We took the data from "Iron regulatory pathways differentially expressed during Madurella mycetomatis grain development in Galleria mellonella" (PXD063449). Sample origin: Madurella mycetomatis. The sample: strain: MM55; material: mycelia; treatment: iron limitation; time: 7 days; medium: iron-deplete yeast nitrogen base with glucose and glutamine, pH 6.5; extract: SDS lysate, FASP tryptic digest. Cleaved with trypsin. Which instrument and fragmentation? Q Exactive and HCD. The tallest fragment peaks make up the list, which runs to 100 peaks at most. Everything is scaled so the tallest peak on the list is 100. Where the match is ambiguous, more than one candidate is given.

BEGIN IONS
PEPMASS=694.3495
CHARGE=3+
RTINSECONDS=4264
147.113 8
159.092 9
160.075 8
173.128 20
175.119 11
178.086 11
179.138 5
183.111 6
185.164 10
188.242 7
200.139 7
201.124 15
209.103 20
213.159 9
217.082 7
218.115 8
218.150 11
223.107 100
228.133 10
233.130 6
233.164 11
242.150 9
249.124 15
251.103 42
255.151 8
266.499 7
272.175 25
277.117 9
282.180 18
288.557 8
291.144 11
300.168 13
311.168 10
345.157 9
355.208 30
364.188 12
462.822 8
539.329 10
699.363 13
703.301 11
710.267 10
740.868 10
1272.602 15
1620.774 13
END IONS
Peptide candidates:
1) SYLVSLFEDTNLC(cam)AIHAK (0.90)
Modified residues: carbamidomethylation on C13; Elemental formula: C93H145N23O29S; Monoisotopic mass: 2080.0299 Da; Precursor mass error: -1.6 ppm; Cleavages seen: 7 of 17; Source protein: Histone H3 (MMYC01_209843, A0A175VQ23); Organism: Madurella mycetomatis; Order not fixed by the main ion series: S1-Y2, V4-L12, A14-I15
Fragment matches: {"y1": 147.113, "y2-18": 200.139, "y2-17": 201.124, "y2": 218.150, "a2": 223.107, "b2": 251.103, "internal LC(cam)A": 345.157, "y3": 355.208, "b3": 364.188, "y5": 539.329, "y6": 699.363}